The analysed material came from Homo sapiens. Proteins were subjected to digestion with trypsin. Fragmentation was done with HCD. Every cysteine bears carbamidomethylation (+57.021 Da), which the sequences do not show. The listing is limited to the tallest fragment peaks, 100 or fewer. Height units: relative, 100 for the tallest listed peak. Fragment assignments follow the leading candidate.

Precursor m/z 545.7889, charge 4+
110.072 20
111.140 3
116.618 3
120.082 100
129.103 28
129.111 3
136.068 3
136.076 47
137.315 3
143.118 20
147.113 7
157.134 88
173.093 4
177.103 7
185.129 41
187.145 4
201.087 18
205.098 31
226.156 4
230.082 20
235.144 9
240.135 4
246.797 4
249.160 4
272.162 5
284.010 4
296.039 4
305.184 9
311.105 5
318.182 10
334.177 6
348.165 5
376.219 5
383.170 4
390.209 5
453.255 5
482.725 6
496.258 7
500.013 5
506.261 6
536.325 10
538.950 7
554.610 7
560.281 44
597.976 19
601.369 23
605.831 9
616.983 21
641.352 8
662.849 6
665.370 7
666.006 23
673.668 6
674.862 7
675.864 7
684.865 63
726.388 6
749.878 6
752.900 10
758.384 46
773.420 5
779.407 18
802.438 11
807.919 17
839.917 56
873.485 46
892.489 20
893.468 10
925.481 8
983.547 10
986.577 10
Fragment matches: 120.082 [immonium F], 157.134 [a2], 684.865 [y14++], 839.917 [y16++], 136.076 [immonium Y], 758.384 [y15++], 873.485 [y9], 560.281 [y16+++], 185.129 [b2], 205.098 [int FG], 129.103 [y1-H2O], 601.369 [y6], 666.006 [y19+++], 616.983 [y18+++], 110.072 [immonium H], 597.976 [y17+++], 807.919 [y16-CH4SO++], 802.438 [y8], 986.577 [y10], 318.182 [int LFG], 305.184 [y3], 605.831 [y12++], 641.352 [y13++], 177.103 [int FG-CO], 675.864 [y14-H2O++], 665.370 [b6], 147.113 [y1], 749.878 [y15-NH3++], 726.388 [y15-CH4SO++], 334.177 [int GLY], 272.162 [int IAS], 311.105 [int YM[Oxidation]], 376.219 [y4], 383.170 [int SASH], 226.156 [int PK]
Proposed sequence: ALFGLYM[Oxidation]SASHIASNPKASAK 99%
Modified residues: oxidation on M7; Monoisotopic mass: 2179.1096 Da; Precursor mass error: +7.8 ppm; Matched intensity: 75%; Backbone bonds with an ion: 15 of 20; Protein: ER membrane protein complex subunit 2 (EMC2, Q15006); Position in protein: 228-248; Order not shown by the fragments: A1-L2, S10-H11, S14-N15, P16-K17, S19-A20